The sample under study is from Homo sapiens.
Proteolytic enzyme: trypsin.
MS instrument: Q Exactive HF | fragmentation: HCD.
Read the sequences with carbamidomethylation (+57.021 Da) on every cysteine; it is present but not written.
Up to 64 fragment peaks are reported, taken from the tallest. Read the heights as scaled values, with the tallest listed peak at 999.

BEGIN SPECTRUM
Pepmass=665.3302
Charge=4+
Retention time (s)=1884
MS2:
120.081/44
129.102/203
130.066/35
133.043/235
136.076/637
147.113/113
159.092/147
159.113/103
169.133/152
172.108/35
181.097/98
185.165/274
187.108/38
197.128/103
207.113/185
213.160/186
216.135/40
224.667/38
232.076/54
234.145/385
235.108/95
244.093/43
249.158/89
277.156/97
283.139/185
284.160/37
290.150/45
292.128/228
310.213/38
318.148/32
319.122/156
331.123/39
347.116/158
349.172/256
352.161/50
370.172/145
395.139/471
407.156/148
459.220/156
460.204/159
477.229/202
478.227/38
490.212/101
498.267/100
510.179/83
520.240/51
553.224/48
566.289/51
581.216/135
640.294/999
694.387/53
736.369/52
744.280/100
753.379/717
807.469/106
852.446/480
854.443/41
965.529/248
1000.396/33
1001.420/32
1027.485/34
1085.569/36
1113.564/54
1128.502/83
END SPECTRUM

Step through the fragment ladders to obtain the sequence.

Neutral mass 2657.292 Da (precursor m/z 665.3302, 4+).

y series from the C-terminal end, starting value H2O + H+ (19.018):
y1 147.113: +128.095 = K
y2 234.145: +87.032 = S
y3 349.172: +115.027 = D
y4 477.229: +128.057 = Q
y5 640.294: +163.065 = Y
y6 753.379: +113.085 = L/I
y7 852.446: +99.067 = V
y8 965.529: +113.083 = L/I
Going from the last y ion to the whole peptide (MH+): 1692.77 = a gap (residues unknown)

b ladder, read from the N-terminal end, beginning with a proton (1.007):
b2 235.108: +234.101 = possibly A + Y, or F + S, or H + P (order not shown)
b3 395.139: +160.031 = C(+57.02)
b4 581.216: +186.077 = W
b5 744.280: +163.064 = Y
b7 1000.396: +256.116 = maybe Q + Q
b8 1128.502: +128.106 = K

Between the cleavages of b 1128.502 and y 965.529, by the precursor mass: 565.28 = a gap (residues unknown)

These steps get as far as <234.101>CWY<256.116>K<565.28>LVLYQDSK, leaving the gaps open. L = Leu or Ile.

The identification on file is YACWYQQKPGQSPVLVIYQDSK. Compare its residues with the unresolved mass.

Gap 234.101 -> YA (234.100)
Gap 256.116 -> QQ (256.117)
Gap 565.28 -> PGQSPV (565.286)
Total: 2657.295 Da calculated, 2657.292 Da from the precursor.

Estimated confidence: 0.99
Fragment ions:
129.102  y1-H2O
133.043  immonium C(cam)
136.076  immonium Y
147.113  y1
159.092  immonium W
169.133  internal PV-CO
185.165  internal VL-CO
197.128  internal PV
207.113  a2
213.160  internal VL
216.135  y2-H2O
232.076  internal AC
234.145  y2
235.108  b2
244.093  internal QD
249.158  internal IY-CO
277.156  internal IY
283.139  internal PGQ
284.160  internal SPV
292.128  internal YQ
310.213  internal PVL
319.122  internal CW-CO
331.123  internal QDS
347.116  internal CW
349.172  y3
370.172  internal PGQS
395.139  b3
407.156  internal YQD
459.220  y4-H2O
460.204  y4-NH3
477.229  y4
510.179  internal CWY
520.240  internal IYQD
553.224  a4
581.216  b4
640.294  y5
744.280  b5
753.379  y6
852.446  y7
965.529  y8
1000.396  b7
1128.502  b8